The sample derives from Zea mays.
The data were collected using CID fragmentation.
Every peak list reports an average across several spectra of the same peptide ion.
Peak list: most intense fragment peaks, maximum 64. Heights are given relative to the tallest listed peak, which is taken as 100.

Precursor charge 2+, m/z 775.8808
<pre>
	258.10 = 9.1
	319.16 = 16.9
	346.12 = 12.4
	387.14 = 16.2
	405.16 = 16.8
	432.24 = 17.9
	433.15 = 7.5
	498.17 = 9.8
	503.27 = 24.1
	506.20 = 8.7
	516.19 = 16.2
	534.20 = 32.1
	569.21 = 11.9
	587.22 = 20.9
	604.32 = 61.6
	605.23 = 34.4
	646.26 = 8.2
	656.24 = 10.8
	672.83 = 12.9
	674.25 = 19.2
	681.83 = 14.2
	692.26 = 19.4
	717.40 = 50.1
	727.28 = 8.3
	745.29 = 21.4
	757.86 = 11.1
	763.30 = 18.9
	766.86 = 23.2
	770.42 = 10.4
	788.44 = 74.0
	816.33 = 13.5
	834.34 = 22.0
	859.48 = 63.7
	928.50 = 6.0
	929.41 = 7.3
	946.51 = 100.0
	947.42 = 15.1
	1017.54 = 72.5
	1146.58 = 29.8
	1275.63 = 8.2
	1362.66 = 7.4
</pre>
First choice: TSSEEASAAITALDGK
Confidence: 99%
Competing matches: none
Modified residues: none
Chemical formula: C63H107N17O28
Monoisotopic mass: 1549.7471 Da
Explained intensity: 94%
Bonds covered: 12 of 15
Residues the ladder does not order: T1-S2, D14-K16
Peak identities:
| m/z | ion |
|---|---|
| 258.10 | b3-H2O |
| 319.16 | y3 |
| 346.12 | internal SEE |
| 387.14 | b4-H2O |
| 405.16 | b4 |
| 432.24 | y4 |
| 433.15 | internal SSEE |
| 503.27 | y5 |
| 506.20 | a5 |
| 516.19 | b5-H2O |
| 534.20 | b5 |
| 587.22 | b6-H2O |
| 604.32 | y6 |
| 605.23 | b6 |
| 672.83 | y14-H2O^2+ |
| 674.25 | b7-H2O |
| 681.83 | y14^2+ |
| 692.26 | b7 |
| 717.40 | y7 |
| 745.29 | b8-H2O |
| 763.30 | b8 |
| 766.86 | p-H2O^2+ |
| 770.42 | y8-H2O |
| 788.44 | y8 |
| 816.33 | b9-H2O |
| 834.34 | b9 |
| 859.48 | y9 |
| 928.50 | y10-H2O |
| 929.41 | b10-H2O |
| 946.51 | y10 |
| 947.42 | b10 |
| 1017.54 | y11 |
| 1146.58 | y12 |
| 1275.63 | y13 |
| 1362.66 | y14 |